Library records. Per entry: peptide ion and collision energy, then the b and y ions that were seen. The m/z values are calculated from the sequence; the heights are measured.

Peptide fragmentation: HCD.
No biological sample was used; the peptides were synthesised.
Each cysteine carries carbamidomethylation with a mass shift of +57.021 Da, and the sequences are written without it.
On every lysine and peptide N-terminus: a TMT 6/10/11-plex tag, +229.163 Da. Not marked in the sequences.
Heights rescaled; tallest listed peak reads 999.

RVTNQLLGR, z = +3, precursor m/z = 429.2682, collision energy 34
173.116	20	y3++
175.119	509	y1
193.639	230	b1++
232.140	480	y2
243.174	10	b2++
293.697	30	b3++
345.224	999	y3
350.719	220	b4++
386.271	40	b1
414.748	919	b5++
458.309	539	y4
471.290	390	b6++
527.832	110	b7++
556.343	140	b8++
586.367	250	y5
700.410	260	y6
801.458	150	y7
828.489	160	b5
900.526	120	y8
941.573	60	b6

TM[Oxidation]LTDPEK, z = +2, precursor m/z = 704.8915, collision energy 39
331.218	160	b1
376.276	280	y1
478.253	40	b2
505.318	30	y2
591.337	20	b3
602.371	999	y3
717.398	60	y4
807.412	70	b5
818.446	30	y5
931.530	20	y6

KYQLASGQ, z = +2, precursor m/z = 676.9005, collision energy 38
147.076	413	y1
204.098	200	y2
291.130	107	y3
362.167	40	y4
475.251	27	y5
496.321	999	b4++
531.839	959	b5++
575.355	519	b6++
587.428	200	b1
603.866	266	b7++
750.491	67	b2
878.550	200	b3
991.634	93	b4
1062.671	67	b5
1149.703	27	b6
1206.725	13	b7

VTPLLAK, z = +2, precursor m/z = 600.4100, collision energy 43
329.239	999	b1
376.276	599	y1
385.771	10	y5++
430.286	609	b2
436.294	10	y6++
447.313	569	y2
527.339	20	b3
560.397	370	y3
640.423	240	b4
673.481	100	y4
753.507	140	b5
770.534	490	y5
824.544	60	b6
871.581	160	y6

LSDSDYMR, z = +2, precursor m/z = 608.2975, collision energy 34
175.119	529	y1
306.159	40	y2
343.254	200	b1
430.286	60	b2
469.223	999	y3
545.313	509	b3
584.250	20	y4
632.345	40	b4
671.282	420	y5
747.372	869	b5
786.309	30	y6
873.341	130	y7
910.436	230	b6
1041.476	80	b7

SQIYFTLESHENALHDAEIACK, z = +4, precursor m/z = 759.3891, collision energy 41
268.657	50	y2++
317.202	120	b1
376.276	869	y1
445.261	639	b2
536.306	709	y2
558.345	999	b3
607.344	829	y3
705.683	50	b16+++
718.375	60	b10++
720.428	360	y4
721.408	819	b4
782.896	170	b11++
826.404	80	y19+++
839.917	280	b12++
849.470	140	y5
868.477	310	b5
875.436	330	b13++
920.507	150	y6
931.978	70	b14++
969.524	260	b6
1035.534	120	y7
1082.608	70	b7
1172.593	50	y8
1211.651	100	b8
1298.683	80	b9

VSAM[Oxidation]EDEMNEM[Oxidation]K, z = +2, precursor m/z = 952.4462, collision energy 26
329.239	845	b1
376.276	307	y1
416.271	230	b2
487.308	307	b3
523.311	384	y2
634.343	230	b4
763.386	307	b5
878.413	999	b6
897.437	307	y5
1007.455	230	b7
1026.480	845	y6
1141.507	307	y7
1252.539	154	b9
1270.549	154	y8
1381.581	384	b10
1417.585	230	y9
1575.654	461	y11

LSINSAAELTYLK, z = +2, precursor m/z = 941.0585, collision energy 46
343.254	999	b1
376.276	619	y1
430.286	280	b2
489.360	230	y2
543.370	240	b3
652.423	140	y3
657.413	260	b4
744.445	280	b5
753.471	80	y4
815.482	210	b6
866.555	30	y5
886.520	160	b7
1015.562	170	b8
1066.635	20	y7
1128.646	20	b9

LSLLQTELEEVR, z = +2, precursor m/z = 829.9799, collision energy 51
175.119	899	y1
274.187	659	y2
343.254	579	b1
403.230	150	y3
430.286	999	b2
532.273	80	y4
543.370	979	b3
645.357	130	y5
656.454	659	b4
784.513	310	b5
875.447	90	y7
885.561	110	b6
1014.603	120	b7